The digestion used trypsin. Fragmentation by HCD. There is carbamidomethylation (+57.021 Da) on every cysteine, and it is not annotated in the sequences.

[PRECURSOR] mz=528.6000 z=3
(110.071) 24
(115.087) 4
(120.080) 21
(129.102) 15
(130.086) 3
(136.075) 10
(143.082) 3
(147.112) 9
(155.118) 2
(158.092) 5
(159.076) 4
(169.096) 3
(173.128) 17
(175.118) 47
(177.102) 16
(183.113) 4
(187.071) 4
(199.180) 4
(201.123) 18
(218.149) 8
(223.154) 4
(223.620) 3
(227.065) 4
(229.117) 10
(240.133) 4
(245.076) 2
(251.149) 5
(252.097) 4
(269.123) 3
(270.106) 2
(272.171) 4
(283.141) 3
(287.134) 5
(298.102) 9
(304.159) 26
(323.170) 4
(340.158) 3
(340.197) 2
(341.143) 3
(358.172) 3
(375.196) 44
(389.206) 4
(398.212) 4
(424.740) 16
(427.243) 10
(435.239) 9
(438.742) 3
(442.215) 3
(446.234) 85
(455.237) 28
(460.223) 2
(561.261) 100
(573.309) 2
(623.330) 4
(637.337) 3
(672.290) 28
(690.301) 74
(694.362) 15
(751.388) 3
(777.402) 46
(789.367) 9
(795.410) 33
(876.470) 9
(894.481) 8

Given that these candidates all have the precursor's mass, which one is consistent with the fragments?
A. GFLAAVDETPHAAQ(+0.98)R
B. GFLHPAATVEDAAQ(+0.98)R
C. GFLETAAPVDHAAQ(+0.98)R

B, namely GFLHPAATVEDAAQ(+0.98)R.

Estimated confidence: 0.90
Ions assigned: 175.118 -> y1, 304.159 -> y2, 375.196 -> y3, 446.234 -> y4, 223.620 -> y4^2, 561.261 -> y5, 690.301 -> y6, 789.367 -> y7, 455.237 -> b4, 623.330 -> b6, 694.362 -> b7, 795.410 -> b8, 398.212 -> b8^2, 894.481 -> b9, 158.092 -> y1-NH3, 287.134 -> y2-NH3, 358.172 -> y3-NH3, 672.290 -> y6-H2O, 777.402 -> b8-H2O, 389.206 -> b8-H2O^2, 876.470 -> b9-H2O, 438.742 -> b9-H2O^2, 177.102 -> a2, 427.243 -> a4, 115.087 -> int(AA-CO), 143.082 -> int(AA), 159.076 -> int(DA-CO), 169.096 -> int(PA), 173.128 -> int(TV-CO), 183.113 -> int(TV-H2O), 187.071 -> int(DA), 201.123 -> int(TV), 223.154 -> int(LH-CO), 227.065 -> int(ED-H2O), 229.117 -> int(VE), 240.133 -> int(PAA), 245.076 -> int(ED), 251.149 -> int(LH), 110.071 -> H immonium, 120.080 -> F immonium